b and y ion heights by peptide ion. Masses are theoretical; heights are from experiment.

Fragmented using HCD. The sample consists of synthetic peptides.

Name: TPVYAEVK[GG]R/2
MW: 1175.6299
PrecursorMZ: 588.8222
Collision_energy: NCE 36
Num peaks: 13
175.119 9 y1
199.108 21 b2
298.176 15 b3
417.257 5 y2
461.239 3 b4
516.325 12 y3
532.277 1 b5
538.298 4 y8(2+)
645.368 19 y4
716.405 53 y5
879.468 100 y6
978.537 39 y7
1075.589 4 y8

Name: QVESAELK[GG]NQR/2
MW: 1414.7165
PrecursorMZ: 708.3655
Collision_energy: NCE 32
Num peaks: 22
175.119 10 y1
228.134 22 b2
303.178 11 y2
357.177 9 b3
386.725 2 y5(2+)
417.220 34 y3
444.209 2 b4
451.246 2 y6(2+)
486.765 3 y7(2+)
515.246 2 b5
530.281 8 y8(2+)
557.280 2 b9(2+)
594.802 3 y9(2+)
644.289 2 b6
659.358 48 y4
757.373 1 b7
772.442 55 y5
901.485 63 y6
972.522 39 y7
1059.554 73 y8
1188.597 100 y9
1287.665 5 y10

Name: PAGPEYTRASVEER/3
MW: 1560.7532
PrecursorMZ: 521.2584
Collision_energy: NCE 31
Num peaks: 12
169.097 16 b2
175.119 5 y1
226.119 7 b3
304.162 12 y2
474.249 1 y8(2+)
555.781 6 y9(2+)
620.302 4 y10(2+)
629.807 2 b12(2+)
668.828 17 y11(2+)
690.342 1 y6
697.339 100 y12(2+)
732.857 89 y13(2+)